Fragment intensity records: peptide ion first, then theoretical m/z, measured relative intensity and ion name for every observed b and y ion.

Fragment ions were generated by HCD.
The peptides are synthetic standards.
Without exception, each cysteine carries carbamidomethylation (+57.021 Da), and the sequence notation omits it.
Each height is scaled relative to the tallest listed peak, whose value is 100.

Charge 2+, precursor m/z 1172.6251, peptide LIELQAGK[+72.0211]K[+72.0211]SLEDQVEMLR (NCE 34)
175.119;51% [y1] 227.175;51% [b2] 288.203;12% [y2] 356.218;62% [b3] 419.243;29% [y3]
469.302;11% [b4] 548.286;17% [y4] 597.361;10% [b5] 668.398;8% [b6] 775.413;40% [y6]
890.440;26% [y7] 1019.483;23% [y8] 1132.567;19% [y9] 1219.599;100% [y10] 1419.715;53% [y11]
1619.831;15% [y12] 1676.852;53% [y13] 1747.890;44% [y14]

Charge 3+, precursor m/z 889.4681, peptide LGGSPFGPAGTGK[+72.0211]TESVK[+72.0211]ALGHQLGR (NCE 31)
171.113;49% [b2] 175.119;93% [y1] 228.134;41% [b3] 232.140;21% [y2] 305.675;13% [y5++]
315.166;74% [b4] 334.185;8% [y6++] 345.224;45% [y3] 412.219;12% [b5] 426.246;23% [y8++]
473.283;39% [y4] 526.304;17% [y9++] 559.287;12% [b6] 575.838;5% [y10++] 600.306;4% [b13++]
610.342;31% [y5] 616.309;39% [b7] 619.354;21% [y11++] 650.830;12% [b14++] 667.363;100% [y6]
683.875;4% [y12++] 715.352;20% [b15++] 734.399;19% [y13++] 758.868;4% [b16++] 780.448;71% [y7]
784.399;22% [b9] 834.457;2% [y14++] 841.420;26% [b10] 851.485;56% [y8] 862.968;19% [y15++]
913.492;35% [y16++] 942.003;45% [y17++] 977.521;18% [y18++] 999.489;23% [b12] 1026.048;75% [y19++]
1051.601;42% [y9] 1054.558;94% [y20++] 1128.093;13% [y21++] 1150.669;9% [y10] 1176.619;35% [y22++]
1199.605;21% [b13] 1237.701;7% [y11] 1246.643;6% [b25++] 1248.646;13% [y24++] 1300.653;3% [b14]
1366.744;11% [y12] 1467.791;16% [y13] 1825.977;1% [y16] 1954.035;2% [y18]

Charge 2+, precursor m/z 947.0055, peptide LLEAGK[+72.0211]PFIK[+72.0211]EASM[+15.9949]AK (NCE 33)
147.113;21% [y1] 218.150;13% [y2] 227.175;37% [b2] 356.218;19% [b3] 452.217;14% [y4]
523.254;14% [y5] 652.297;12% [y6] 684.393;16% [b6] 838.434;16% [b14++] 852.413;24% [y7]
965.497;14% [y8] 1209.618;100% [y10] 1466.756;22% [y12]

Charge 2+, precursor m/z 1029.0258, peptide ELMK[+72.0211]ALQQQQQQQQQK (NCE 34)
147.113;41% [y1] 243.134;100% [b2] 275.171;23% [y2] 374.174;19% [b3] 403.230;25% [y3]
531.289;49% [y4] 574.291;34% [b4] 645.328;68% [b5] 659.347;67% [y5] 758.412;28% [b6]
787.406;58% [y6] 915.464;54% [y7] 1043.523;73% [y8] 1171.581;80% [y9] 1299.640;80% [y10]
1412.724;60% [y11] 1483.761;86% [y12]

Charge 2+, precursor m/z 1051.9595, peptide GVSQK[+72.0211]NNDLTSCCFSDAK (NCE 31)
147.113;58% [y1] 157.097;38% [b2] 218.150;100% [y2] 244.129;25% [b3] 333.177;37% [y3]
372.188;3% [b4] 420.209;92% [y4] 567.277;56% [y5] 572.304;50% [b5] 686.347;21% [b6]
800.390;22% [b7] 978.907;10% [b17++] 1303.529;47% [y11] 1417.572;30% [y12] 1531.615;61% [y13]

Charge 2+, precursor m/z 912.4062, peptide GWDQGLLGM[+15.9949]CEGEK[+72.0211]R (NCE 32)
175.119;100% [y1] 244.108;52% [b2] 359.135;30% [b3] 375.235;12% [y2] 487.194;6% [b4]
544.215;5% [b5] 561.299;19% [y4] 657.299;8% [b6] 669.313;5% [y11++] 690.342;9% [y5]
733.342;5% [y12++] 770.383;3% [b7] 827.405;7% [b8] 883.895;7% [y14++] 1054.429;5% [y8]
1280.597;1% [y10] 1337.619;1% [y11]

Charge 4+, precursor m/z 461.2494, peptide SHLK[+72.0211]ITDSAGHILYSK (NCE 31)
147.113;26% [y1] 199.108;2% [y3++] 225.098;43% [b2] 234.145;26% [y2] 254.150;5% [y6+++]
255.650;3% [y4++] 269.653;4% [b4++] 312.192;6% [y5++] 338.182;45% [b3] 364.189;5% [y10+++]
376.719;27% [b6++] 380.721;11% [y6++] 397.208;26% [y3] 409.232;21% [y7++] 434.232;4% [b7++]
444.751;21% [y8++] 477.748;2% [b8++] 488.267;65% [y9++] 502.272;3% [y13+++] 510.292;29% [y4]
513.267;1% [b9++] 538.298;100% [b4] 545.780;43% [y10++] 596.304;41% [y11++] 623.376;12% [y5]
651.382;11% [b5] 652.846;5% [y12++] 760.435;3% [y6] 817.457;29% [y7] 867.457;1% [b7]
888.494;5% [y8] 975.526;4% [y9] 1090.553;2% [y10]

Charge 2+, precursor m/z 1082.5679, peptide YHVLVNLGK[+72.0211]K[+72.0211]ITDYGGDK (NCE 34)
147.113;30% [y1] 301.130;100% [b2] 376.183;16% [y4] 400.198;78% [b3] 513.282;18% [b4]
539.246;30% [y5] 654.273;14% [y6] 755.321;20% [y7]